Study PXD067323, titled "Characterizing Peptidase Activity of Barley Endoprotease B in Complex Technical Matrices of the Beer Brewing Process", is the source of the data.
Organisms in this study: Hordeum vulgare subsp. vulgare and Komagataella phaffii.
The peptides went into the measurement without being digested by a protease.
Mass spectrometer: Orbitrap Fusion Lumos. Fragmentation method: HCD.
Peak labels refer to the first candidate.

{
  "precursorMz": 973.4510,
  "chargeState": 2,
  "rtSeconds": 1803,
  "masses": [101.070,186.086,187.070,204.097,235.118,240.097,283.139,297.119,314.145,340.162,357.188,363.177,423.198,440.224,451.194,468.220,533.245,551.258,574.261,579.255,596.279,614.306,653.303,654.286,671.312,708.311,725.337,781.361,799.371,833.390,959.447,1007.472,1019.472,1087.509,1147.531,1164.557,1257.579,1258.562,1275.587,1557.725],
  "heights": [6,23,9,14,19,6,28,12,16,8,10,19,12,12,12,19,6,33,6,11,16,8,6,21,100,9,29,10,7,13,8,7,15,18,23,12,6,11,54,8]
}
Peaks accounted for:
204.097: y(2)
574.261: y(6)
671.312: y(7)
799.371: y(8)
423.198: b(4)
551.258: b(5)
833.390: b(8)
1019.472: b(9)
1147.531: b(10)
1275.587: b(11)
1557.725: b(14)
186.086: y(2)-H2O
187.070: y(2)-NH3
314.145: y(3)-H2O
654.286: y(7)-NH3
533.245: b(5)-H2O
1257.579: b(11)-H2O
1258.562: b(11)-NH3
235.118: int. PH
283.139: int. QPG
340.162: int. PGQG
363.177: int. PHQ
468.220: int. PGQGQ
596.279: int. PGQGQQ
725.337: int. PGQWQQ
101.070: Q immonium
Ranked matches:
* TSPHQPGQWQQPGQGQQG [99%]
Modifications: none; Formula: C82H120N28O28; Calculated mass: 1944.8827 Da; Precursor error: +2.4 ppm; Intensity explained: 79%; Cleavages seen: 9 of 17; Neutral mass: 1944.887 Da; Residues the ladder does not order: T1-H4, P6-Q8, G13-Q14, G15-Q16, Q17-G18